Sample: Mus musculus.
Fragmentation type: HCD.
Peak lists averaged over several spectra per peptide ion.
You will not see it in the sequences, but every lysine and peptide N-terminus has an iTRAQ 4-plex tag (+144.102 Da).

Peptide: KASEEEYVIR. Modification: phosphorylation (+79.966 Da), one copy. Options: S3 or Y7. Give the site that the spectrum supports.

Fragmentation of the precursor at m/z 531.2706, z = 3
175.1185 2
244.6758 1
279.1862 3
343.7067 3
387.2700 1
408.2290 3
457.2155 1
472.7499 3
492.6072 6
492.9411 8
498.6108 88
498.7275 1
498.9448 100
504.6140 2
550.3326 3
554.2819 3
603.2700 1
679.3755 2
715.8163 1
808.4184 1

y4+ at 550.3326, y5+ at 679.3755 and y6+ at 808.4184: consistent with S3, not with Y7. The site is S3, and the peptide is written KAS[Phospho]EEEYVIR.

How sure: 0.99
Fragment annotation: 175.12 is y1+; 244.68 is b2++; 279.19 is b3-H3PO4++; 343.71 is b4-H3PO4++; 387.27 is y3+; 408.23 is b5-H3PO4++; 457.22 is b5++; 472.75 is b6-H3PO4++; 498.61 is prec-H3PO4+++; 498.94 is prec-H3PO4+++ iso1; 550.33 is y4+; 554.28 is b7-H3PO4++; 603.27 is b7++; 679.38 is y5+; 808.42 is y6+